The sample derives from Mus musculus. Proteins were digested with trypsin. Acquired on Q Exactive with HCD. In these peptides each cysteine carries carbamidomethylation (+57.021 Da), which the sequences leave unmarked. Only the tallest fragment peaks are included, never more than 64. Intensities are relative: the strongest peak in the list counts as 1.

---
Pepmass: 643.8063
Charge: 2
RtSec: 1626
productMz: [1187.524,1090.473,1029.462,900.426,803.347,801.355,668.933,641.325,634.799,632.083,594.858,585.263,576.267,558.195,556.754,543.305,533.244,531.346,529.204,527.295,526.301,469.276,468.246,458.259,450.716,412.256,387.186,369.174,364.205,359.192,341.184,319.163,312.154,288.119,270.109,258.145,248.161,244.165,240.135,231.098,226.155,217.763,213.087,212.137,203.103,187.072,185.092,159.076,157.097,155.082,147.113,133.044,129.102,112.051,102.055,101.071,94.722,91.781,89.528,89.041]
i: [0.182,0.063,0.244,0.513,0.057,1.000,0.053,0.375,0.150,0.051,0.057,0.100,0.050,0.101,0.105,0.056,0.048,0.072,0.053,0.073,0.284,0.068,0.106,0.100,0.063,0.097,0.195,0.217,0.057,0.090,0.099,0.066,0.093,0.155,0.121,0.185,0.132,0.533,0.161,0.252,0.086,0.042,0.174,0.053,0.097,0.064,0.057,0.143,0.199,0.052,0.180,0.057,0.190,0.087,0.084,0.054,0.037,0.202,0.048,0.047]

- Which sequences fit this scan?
  VGTEVCN(+0.98)GGPAPK - 0.99

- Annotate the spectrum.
  102.055 imm E | 129.102 a2 | 133.044 imm C(cam) | 147.113 y1 | 155.082 internal GP | 157.097 b2 | 159.076 internal GT | 203.103 internal TE-CO | 213.087 internal TE-H2O | 226.155 y2-H2O | 231.098 internal TE | 240.135 b3-H2O | 244.165 y2 | 258.145 b3 | 270.109 internal GTE-H2O | 288.119 internal GTE | 359.192 a4 | 369.174 b4-H2O | 387.186 b4 | 412.256 y4 | 450.716 y9++ | 468.246 b5-H2O | 469.276 y5 | 526.301 y6 | 556.754 y11-H2O++ | 585.263 y12-H2O++ | 634.799 p-H2O++ | 641.325 y7 | 801.355 y8 | 900.426 y9 | 1029.462 y10 | 1187.524 y12

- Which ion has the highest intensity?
  m/z 801.355 = y8; the last 8 residues (CNGGPAPK), charge 1+.

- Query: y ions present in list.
  y1, y2, y4, y5, y6, y7, y8, y9, y10 and y12.

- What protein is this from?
  Rod cGMP-specific 3',5'-cyclic phosphodiesterase subunit beta (Pde6b, P23440), residues 837 to 849.